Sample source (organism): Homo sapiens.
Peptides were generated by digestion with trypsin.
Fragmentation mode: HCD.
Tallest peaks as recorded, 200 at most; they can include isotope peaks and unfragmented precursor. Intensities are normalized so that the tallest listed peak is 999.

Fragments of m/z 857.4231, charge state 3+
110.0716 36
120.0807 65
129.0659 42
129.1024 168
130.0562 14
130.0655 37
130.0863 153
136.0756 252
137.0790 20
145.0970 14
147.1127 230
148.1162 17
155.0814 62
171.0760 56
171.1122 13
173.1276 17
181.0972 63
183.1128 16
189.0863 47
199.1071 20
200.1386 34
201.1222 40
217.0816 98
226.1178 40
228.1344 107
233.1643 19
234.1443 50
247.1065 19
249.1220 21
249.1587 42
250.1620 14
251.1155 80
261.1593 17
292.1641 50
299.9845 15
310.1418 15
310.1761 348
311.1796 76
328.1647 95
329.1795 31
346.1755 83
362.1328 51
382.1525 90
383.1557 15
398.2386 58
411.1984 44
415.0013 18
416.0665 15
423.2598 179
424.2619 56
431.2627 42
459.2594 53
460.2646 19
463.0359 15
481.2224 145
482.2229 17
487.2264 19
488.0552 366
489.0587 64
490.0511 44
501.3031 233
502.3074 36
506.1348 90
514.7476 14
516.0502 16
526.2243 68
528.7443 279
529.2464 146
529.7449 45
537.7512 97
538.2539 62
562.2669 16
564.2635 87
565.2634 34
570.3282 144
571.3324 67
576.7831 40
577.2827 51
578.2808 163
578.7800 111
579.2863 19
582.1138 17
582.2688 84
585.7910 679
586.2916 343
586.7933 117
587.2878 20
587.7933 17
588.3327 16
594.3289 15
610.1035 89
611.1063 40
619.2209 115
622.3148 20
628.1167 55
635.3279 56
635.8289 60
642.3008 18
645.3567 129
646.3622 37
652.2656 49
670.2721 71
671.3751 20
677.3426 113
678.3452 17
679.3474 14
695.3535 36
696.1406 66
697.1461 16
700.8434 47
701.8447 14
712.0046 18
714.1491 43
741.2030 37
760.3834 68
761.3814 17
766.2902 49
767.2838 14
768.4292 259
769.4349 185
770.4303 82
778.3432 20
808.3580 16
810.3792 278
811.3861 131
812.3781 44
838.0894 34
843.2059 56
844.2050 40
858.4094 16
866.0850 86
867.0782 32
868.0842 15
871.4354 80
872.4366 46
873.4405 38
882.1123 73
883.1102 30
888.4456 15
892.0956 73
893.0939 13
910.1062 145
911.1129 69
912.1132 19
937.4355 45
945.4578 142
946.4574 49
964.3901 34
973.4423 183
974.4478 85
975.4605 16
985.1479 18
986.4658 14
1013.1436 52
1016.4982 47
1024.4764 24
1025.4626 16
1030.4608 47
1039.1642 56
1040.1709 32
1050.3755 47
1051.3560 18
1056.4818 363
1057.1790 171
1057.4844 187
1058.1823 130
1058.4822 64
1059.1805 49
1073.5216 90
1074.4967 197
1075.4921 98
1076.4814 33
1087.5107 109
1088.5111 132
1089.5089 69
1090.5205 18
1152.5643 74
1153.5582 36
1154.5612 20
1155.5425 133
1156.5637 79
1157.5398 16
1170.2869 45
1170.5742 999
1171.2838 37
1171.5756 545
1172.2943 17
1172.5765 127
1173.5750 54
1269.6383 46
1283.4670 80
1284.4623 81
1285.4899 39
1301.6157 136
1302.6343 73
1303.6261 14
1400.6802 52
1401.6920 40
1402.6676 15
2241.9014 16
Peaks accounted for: 147.11 y1; 234.14 y2; 501.30 y5; 588.33 y6; 645.36 y7; 760.38 y8; 888.45 y9; 945.46 y10; 1016.50 y11; 1073.52 y12; 1170.57 y13; 585.79 y13++; 1269.64 y14; 635.33 y14++; 251.12 b2; 382.15 b3; 481.22 b4; 582.27 b5; 695.35 b6; 810.38 b7; 973.44 b8; 487.23 b8++; 1074.50 b9; 537.75 b9++; 587.29 b10++; 1301.62 b11; 1400.68 b12; 700.84 b12++; 129.10 y1-H2O; 130.09 y1-NH3; 570.33 y6-H2O; 1152.56 y13-H2O; 576.78 y13-H2O++; 577.28 y13-NH3++; 564.26 b5-H2O; 677.34 b6-H2O; 1056.48 b9-H2O; 528.74 b9-H2O++; 1155.54 b10-H2O; 578.28 b10-H2O++; 642.30 b11-H2O++; 129.07 int. GA; 155.08 int. PG; 171.11 int. GL; 173.13 int. VT-CO; 183.11 int. VT-H2O; 200.14 int. VQ-CO; 201.12 int. VT; 226.12 int. PGA; 228.13 int. VQ; 329.18 int. TVQ; 411.20 int. PGAGQ; 526.22 int. PGAGQD; 110.07 imm. H; 136.08 imm. Y; 137.08 imm. Y isotope; 148.12 y1 isotope; 383.16 b3 isotope; 482.22 b4 isotope; 502.31 y5 isotope; 529.25 b9-H2O++ isotope; 529.74 b9-H2O++ 2nd isotope; 538.25 b9++ isotope; 565.26 b5-H2O isotope; 571.33 y6-H2O isotope; 578.78 b10-H2O++ isotope; 579.29 b10-H2O++ 2nd isotope; 586.29 y13++ isotope; 586.79 y13++ 2nd isotope; 587.79 b10++ isotope; 635.83 y14++ isotope; 646.36 y7 isotope; 678.35 b6-H2O isotope; 679.35 b6-H2O 2nd isotope; 761.38 y8 isotope; 811.39 b7 isotope; 946.46 y10 isotope; 974.45 b8 isotope; 1057.48 b9-H2O isotope; 1058.48 b9-H2O 2nd isotope; 1075.49 b9 isotope; 1153.56 y13-H2O isotope; 1154.56 y13-H2O 2nd isotope; 1171.58 y13 isotope; 1172.58 y13 2nd isotope; 1173.58 y13 3rd isotope; 1401.69 b12 isotope
Ranked matches:
1. (ac)-AHMVTLDYTVQVPGAGQDGSPGLSK	99%
Monoisotopic mass: 2569.2483 Da; Precursor mass error: -0.3 ppm; Bond coverage: 21 of 24; Order not shown by the fragments: A1-H2, P21-L23